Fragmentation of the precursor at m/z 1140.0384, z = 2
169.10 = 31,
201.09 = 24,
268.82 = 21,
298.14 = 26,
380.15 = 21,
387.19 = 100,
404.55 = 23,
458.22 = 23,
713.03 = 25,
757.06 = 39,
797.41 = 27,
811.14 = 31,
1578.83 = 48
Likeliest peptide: AAEDPSILAGGAAEPAAAEEAPAEA
Assignment confidence: 0.60
Alternative assignments: none
Neutral mass: 2278.062 Da
Fragment annotation: 387.19 -> y4 | 797.41 -> b8 | 201.09 -> y2-H2O | 458.22 -> y5

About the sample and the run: The sample: material: tomb wall material. Protein cleavage by trypsin. Instrument = Orbitrap Exploris 480.